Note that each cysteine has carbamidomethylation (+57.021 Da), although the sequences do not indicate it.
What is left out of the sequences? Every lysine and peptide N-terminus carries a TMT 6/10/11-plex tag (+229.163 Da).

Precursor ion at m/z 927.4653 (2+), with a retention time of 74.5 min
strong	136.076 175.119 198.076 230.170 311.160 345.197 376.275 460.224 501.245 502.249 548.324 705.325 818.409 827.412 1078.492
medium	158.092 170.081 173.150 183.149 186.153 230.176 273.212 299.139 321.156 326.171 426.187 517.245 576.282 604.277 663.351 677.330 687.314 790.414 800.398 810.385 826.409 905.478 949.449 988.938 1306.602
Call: DDGSTLMEIDGDK [very strong, 99%]
PTMs: only the fixed ones; Chemical formula: C71[13C]8H130N16[15N]2O30S; Calculated mass: 1852.9130 Da; Bonds covered: 11 of 12; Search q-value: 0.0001; Organism: Homo sapiens; Precursor neutral mass: 1852.916 Da; Order not fixed by the main ion series: G11-D12
Peaks accounted for:
tag ion: 230.170
y1+: 376.275
b2+: 460.224
y3+: 548.324
b5+: 705.325
b1+: 345.197
b6+: 818.409
b8+: 1078.492
b7+: 949.449
b4+: 604.277
b5-H2O+: 687.314
b10+: 1306.602
a5+: 677.330
y4+: 663.351
a4+: 576.282
a6+: 790.414
b6-H2O+: 800.398
y6+: 905.478
b3+: 517.245

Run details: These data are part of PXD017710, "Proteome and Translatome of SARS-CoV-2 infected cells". The sample comes from Homo sapiens. Sample details: run type: fraction series; material: cells; fraction: 1. The proteins had been digested by trypsin. Mass spectrometer Q Exactive HF, fragmentation HCD.